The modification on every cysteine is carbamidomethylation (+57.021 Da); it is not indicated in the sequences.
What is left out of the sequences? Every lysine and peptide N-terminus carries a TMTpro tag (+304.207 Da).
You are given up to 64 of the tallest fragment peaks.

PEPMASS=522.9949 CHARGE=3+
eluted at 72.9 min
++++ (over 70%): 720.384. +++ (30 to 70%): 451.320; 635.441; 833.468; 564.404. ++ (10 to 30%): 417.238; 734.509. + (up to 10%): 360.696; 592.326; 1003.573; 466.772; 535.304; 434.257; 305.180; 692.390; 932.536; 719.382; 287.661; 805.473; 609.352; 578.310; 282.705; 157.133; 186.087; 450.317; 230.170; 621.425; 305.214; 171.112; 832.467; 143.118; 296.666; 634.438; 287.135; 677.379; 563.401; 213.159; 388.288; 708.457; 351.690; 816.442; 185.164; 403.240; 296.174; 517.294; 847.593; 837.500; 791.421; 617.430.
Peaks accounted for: 720.384: b4 | 451.320: y1 | 635.441: y3 | 833.468: b5 | 564.404: y2 | 734.509: y4 | 592.326: b3 | 1003.573: b7 | 535.304: b2 | 434.257: b1 | 692.390: a4 | 932.536: b6 | 805.473: a5 | 282.705: y2^2+ | 186.087: int(GQ) | 305.214: cleaved tag | 171.112: int(VA) | 143.118: int(VA-CO) | 287.135: int(TGQ) | 213.159: int(IV) | 816.442: b5-NH3 | 185.164: int(IV-CO) | 517.294: b2-H2O | 847.593: y5 | 617.430: y3-H2O
Candidates:
  ETGQIVAIK: 70%
  ETGQLVALK: 30%
These differ only by I and L, which have the same mass.
Neutral mass: 1565.963 Da

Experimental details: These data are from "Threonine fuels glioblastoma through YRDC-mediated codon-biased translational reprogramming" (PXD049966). Origin (species): Homo sapiens. Conditions of this sample: strain: GSC456; material: glioblastoma stem cells; health: glioblastoma; fraction: 04. The protease here was trypsin. Which instrument and fragmentation? Orbitrap Fusion Lumos and HCD.